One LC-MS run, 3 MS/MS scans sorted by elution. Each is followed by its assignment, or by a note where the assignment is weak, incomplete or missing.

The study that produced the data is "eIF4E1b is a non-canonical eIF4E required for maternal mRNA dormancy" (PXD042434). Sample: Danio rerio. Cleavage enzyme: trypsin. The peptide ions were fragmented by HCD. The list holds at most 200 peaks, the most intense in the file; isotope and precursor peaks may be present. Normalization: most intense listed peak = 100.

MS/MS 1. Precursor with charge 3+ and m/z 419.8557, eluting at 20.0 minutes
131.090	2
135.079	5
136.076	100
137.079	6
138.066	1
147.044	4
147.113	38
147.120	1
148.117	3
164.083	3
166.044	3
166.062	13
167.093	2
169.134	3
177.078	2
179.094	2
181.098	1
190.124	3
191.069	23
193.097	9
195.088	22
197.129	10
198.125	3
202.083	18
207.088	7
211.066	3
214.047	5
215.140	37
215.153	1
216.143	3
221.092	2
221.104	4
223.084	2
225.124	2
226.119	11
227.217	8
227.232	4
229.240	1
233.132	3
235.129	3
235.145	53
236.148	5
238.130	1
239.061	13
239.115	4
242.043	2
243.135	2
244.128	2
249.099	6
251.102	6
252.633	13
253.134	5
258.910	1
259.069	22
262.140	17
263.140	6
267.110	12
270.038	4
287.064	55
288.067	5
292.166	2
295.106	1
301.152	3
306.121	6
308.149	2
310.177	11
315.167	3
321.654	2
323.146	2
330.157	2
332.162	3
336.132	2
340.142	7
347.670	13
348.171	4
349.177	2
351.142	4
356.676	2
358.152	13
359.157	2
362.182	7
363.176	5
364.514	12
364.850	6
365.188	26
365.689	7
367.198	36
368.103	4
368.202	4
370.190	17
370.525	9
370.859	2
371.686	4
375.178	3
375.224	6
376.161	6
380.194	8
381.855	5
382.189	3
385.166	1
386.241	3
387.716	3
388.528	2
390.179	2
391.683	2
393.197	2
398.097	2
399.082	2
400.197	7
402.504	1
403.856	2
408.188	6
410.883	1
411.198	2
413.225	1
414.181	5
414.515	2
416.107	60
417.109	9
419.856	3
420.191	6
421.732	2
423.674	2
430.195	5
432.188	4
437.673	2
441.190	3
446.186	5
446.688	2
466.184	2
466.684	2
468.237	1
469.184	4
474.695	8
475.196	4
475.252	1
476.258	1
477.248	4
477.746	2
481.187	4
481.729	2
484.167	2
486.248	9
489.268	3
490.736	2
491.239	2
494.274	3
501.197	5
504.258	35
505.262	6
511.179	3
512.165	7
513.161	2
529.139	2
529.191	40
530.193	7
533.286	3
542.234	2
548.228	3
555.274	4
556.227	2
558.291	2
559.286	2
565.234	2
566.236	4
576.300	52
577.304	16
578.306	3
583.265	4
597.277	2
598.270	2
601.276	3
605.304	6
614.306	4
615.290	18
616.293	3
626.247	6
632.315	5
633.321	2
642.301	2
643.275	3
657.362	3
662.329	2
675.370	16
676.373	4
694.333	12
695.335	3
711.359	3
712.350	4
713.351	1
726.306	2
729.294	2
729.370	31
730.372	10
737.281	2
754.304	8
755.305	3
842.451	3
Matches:
1) C[+45.9877]HELPQHGYK, very likely
Fragment assignments: 136.076 = Imm-Y; 137.079 = Imm-Y 13C; 147.113 = y(1); 148.117 = y(1) 13C; 167.093 = internal HG-CO; 193.097 = internal GY-CO; 195.088 = internal HG; 198.125 = internal PQ-CO; 215.140 = internal EL-CO; 216.143 = internal EL-CO 13C; 221.092 = internal GY; 225.124 = internal EL-H2O; 226.119 = internal PQ; 239.115 = internal HE-CO; 243.135 = internal EL; 249.099 = internal HE-H2O; 252.633 = y(4) 2+; 253.134 = y(4) 2+ 13C; 259.069 = a(2); 267.110 = internal HE; 287.064 = b(2); 288.067 = b(2) 13C; 292.166 = y(2)-H2O; 308.149 = y(5)-NH3 2+; 310.177 = y(2); 323.146 = internal QHG; 356.676 = y(6)-NH3 2+; 358.152 = internal HGY; 359.157 = internal HGY 13C; 362.182 = internal HEL-H2O; 363.176 = internal PQH; 365.188 = y(6) 2+; 365.689 = y(6) 2+ 13C; 367.198 = y(3); 368.202 = y(3) 13C; 370.190 = y(9) 3+; 370.525 = y(9) 3+ 13C; 370.859 = y(9) 3+ 13C2; 380.194 = internal HEL; 398.097 = b(3)-H2O; 414.181 = p-NH3 3+; 414.515 = p-NH3 3+ 13C; 416.107 = b(3); 417.109 = b(3) 13C; 419.856 = p 3+; 421.732 = y(7) 2+; 437.673 = b(7)-NH3 2+; 446.186 = b(7) 2+; 446.688 = b(7) 2+ 13C; 466.184 = b(8)-NH3 2+; 474.695 = b(8) 2+; 475.196 = b(8) 2+ 13C; 477.248 = y(8)-H2O 2+; 477.746 = y(8)-H2O 2+ 13C; 486.248 = y(8) 2+; 501.197 = a(4); 504.258 = y(4); 505.262 = y(4) 13C; 511.179 = b(4)-H2O; 529.191 = b(4); 530.193 = b(4) 13C; 556.227 = b(9) 2+; 583.265 = internal PQHGY; 615.290 = y(5)-NH3; 616.293 = y(5)-NH3 13C; 626.247 = b(5); 632.315 = y(5); 633.321 = y(5) 13C; 726.306 = a(6); 729.370 = y(6); 730.372 = y(6) 13C; 737.281 = b(6)-NH3; 754.304 = b(6); 755.305 = b(6) 13C; 842.451 = y(7)

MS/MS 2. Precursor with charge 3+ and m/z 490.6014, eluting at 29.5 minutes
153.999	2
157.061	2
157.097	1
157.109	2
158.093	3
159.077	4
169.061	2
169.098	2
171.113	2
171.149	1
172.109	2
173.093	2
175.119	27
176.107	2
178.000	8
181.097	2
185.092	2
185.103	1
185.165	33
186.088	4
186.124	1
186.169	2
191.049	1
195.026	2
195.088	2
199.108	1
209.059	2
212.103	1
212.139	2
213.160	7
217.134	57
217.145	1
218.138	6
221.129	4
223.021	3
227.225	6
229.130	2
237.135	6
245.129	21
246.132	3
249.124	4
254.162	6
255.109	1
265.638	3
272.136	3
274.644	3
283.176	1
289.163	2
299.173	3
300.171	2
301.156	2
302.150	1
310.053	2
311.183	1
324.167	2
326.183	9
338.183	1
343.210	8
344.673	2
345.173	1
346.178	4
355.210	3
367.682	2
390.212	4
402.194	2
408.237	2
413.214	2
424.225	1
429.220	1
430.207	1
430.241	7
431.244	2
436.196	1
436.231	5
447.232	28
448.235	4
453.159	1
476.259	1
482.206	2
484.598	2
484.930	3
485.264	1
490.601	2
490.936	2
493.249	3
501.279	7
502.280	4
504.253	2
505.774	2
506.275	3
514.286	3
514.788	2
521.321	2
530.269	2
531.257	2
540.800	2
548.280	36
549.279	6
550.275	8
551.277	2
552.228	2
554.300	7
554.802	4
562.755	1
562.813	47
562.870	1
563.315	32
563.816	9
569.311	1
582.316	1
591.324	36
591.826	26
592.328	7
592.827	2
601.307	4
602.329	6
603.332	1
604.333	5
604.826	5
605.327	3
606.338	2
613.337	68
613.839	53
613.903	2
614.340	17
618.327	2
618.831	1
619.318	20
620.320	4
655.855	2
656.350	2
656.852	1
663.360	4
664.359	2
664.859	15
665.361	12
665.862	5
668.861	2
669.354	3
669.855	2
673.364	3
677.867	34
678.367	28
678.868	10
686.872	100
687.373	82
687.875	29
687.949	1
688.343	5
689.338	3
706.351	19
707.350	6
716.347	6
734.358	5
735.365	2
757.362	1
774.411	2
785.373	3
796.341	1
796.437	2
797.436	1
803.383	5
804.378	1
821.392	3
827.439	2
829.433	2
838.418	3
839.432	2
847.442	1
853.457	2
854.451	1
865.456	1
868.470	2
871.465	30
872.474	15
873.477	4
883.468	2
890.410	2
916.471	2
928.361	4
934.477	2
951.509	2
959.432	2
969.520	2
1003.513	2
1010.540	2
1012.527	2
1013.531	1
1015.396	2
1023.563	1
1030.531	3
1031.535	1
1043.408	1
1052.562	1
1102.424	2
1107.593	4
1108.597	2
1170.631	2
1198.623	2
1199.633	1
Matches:
1) PFTPRPTATASPAR, near certain
Fragment assignments: 157.097 = internal SP-CO; 157.109 = y(1)-H2O; 158.093 = y(1)-NH3; 159.077 = internal AS; 169.098 = internal PA; 171.113 = internal TP-CO; 172.109 = y(3) 2+; 173.093 = internal TA; 175.119 = y(1); 181.097 = internal TP-H2O; 185.092 = internal SP; 199.108 = internal TP; 217.134 = a(2); 218.138 = a(2) 13C; 221.129 = internal FT-CO; 229.130 = y(2)-NH3; 245.129 = b(2); 246.132 = b(2) 13C; 249.124 = internal FT; 254.162 = internal PR; 300.171 = b(5) 2+; 326.183 = y(3)-NH3; 343.210 = y(3); 346.178 = b(3); 355.210 = internal TPR; 390.212 = b(7)-H2O 2+; 413.214 = y(4)-NH3; 430.241 = y(4); 431.244 = y(4) 13C; 476.259 = b(9)-H2O 2+; 484.598 = p-H2O 3+; 484.930 = p-NH3 3+; 485.264 = p-NH3 3+ 13C; 490.601 = p 3+; 490.936 = p 3+ 13C; 501.279 = y(5); 502.280 = internal FTPR; 505.774 = y(10)-NH3 2+; 506.275 = y(10)-NH3 2+ 13C; 514.286 = y(10) 2+; 514.788 = y(10) 2+ 13C; 554.300 = y(11)-NH3 2+; 554.802 = y(11)-NH3 2+ 13C; 562.813 = y(11) 2+; 563.315 = y(11) 2+ 13C; 563.816 = y(11) 2+ 13C2; 602.329 = y(6); 603.332 = y(6) 13C; 604.333 = y(12)-H2O 2+; 604.826 = y(12)-NH3 2+; 605.327 = y(12)-NH3 2+ 13C; 613.337 = y(12) 2+; 613.839 = y(12) 2+ 13C; 614.340 = y(12) 2+ 13C2; 673.364 = y(7); 677.867 = y(13)-H2O 2+; 678.367 = y(13)-H2O 2+ 13C; 678.868 = y(13)-H2O 2+ 13C2; 686.872 = y(13) 2+; 687.373 = y(13) 2+ 13C; 687.875 = y(13) 2+ 13C2; 774.411 = y(8); 853.457 = y(9)-H2O; 868.470 = b(8); 871.465 = y(9); 872.474 = y(9) 13C; 873.477 = y(9) 13C2; 951.509 = b(9)-H2O; 969.520 = b(9); 1010.540 = y(10)-NH3; 1107.593 = y(11)-NH3; 1108.597 = y(11)-NH3 13C

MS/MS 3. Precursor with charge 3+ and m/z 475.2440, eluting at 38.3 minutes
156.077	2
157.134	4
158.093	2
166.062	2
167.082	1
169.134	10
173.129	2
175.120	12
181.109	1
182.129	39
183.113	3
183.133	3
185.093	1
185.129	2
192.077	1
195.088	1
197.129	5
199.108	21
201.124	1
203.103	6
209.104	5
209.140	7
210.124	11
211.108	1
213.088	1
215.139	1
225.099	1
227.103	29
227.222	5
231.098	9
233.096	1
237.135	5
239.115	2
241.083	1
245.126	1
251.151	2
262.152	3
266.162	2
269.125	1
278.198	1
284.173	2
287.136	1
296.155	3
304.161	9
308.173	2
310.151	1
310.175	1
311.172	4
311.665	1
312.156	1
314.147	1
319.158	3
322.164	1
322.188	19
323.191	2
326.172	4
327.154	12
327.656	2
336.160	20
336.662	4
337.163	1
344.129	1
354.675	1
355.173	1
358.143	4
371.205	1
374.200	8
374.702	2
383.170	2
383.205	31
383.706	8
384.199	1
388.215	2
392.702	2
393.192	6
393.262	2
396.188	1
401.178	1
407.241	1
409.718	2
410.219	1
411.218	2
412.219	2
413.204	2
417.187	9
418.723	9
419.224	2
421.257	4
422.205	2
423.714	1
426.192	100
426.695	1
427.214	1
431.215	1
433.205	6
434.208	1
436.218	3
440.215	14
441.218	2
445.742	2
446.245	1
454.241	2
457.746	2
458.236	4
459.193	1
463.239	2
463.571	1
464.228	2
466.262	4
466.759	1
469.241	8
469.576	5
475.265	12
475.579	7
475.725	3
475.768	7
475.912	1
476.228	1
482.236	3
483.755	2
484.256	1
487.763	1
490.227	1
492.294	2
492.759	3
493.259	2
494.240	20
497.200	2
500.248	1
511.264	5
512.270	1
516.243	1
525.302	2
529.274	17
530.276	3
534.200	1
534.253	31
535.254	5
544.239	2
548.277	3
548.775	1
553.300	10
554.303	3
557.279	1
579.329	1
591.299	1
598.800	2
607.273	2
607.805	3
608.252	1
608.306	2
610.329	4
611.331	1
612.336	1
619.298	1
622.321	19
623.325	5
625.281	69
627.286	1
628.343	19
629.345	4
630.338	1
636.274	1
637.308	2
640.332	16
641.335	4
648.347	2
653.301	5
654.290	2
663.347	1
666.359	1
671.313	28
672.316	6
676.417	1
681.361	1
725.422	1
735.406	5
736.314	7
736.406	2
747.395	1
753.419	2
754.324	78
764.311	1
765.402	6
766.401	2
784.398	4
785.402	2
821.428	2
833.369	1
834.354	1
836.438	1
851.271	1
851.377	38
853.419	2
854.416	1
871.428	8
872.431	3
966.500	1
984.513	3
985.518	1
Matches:
1) QVTE(-h2o)LSIHTEER, likely
2) QVT(-h2o)ELSIHTEER, long shot
The peaks do not settle the modification site.
Fragment assignments, assuming the first: 158.093 = y(1)-NH3; 175.120 = y(1); 210.124 = b(2)-H2O; 211.108 = b(2)-NH3; 287.136 = y(2)-NH3; 304.161 = y(2); 311.172 = b(3)-H2O; 312.156 = b(3)-NH3; 326.172 = internal TE(-h2o)L; 327.154 = y(5)-H2O 2+; 327.656 = y(5)-H2O 2+ 13C; 336.160 = y(5) 2+; 336.662 = y(5) 2+ 13C; 337.163 = y(5) 2+ 13C2; 392.702 = y(6) 2+; 412.219 = a(4); 413.204 = internal TE(-h2o)LS; 422.205 = b(4)-H2O; 427.214 = y(7)-H2O 2+; 433.205 = y(3); 434.208 = y(3) 13C; 436.218 = y(7) 2+; 440.215 = b(4); 441.218 = b(4) 13C; 445.742 = b(8) 2+; 446.245 = b(8) 2+ 13C; 469.241 = p-H2O 3+; 469.576 = p-H2O 3+ 13C; 483.755 = y(8)-H2O 2+; 484.256 = y(8)-H2O 2+ 13C; 492.759 = y(8) 2+; 493.259 = y(8) 2+ 13C; 497.200 = internal HTEE; 516.243 = y(4)-H2O; 525.302 = a(5); 534.253 = y(4); 535.254 = y(4) 13C; 548.277 = y(9) 2+; 548.775 = y(9) 2+ 13C; 553.300 = b(5); 554.303 = b(5) 13C; 598.800 = y(10) 2+; 612.336 = a(6); 622.321 = b(6)-H2O; 623.325 = b(6)-H2O 13C; 640.332 = b(6); 641.335 = b(6) 13C; 653.301 = y(5)-H2O; 654.290 = y(5)-NH3; 671.313 = y(5); 672.316 = y(5) 13C; 725.422 = a(7); 735.406 = b(7)-H2O; 736.406 = b(7)-H2O 13C; 753.419 = b(7); 784.398 = y(6); 785.402 = y(6) 13C; 853.419 = y(7)-H2O; 854.416 = y(7)-H2O 13C; 871.428 = y(7); 872.431 = y(7) 13C; 966.500 = y(8)-H2O; 984.513 = y(8); 985.518 = y(8) 13C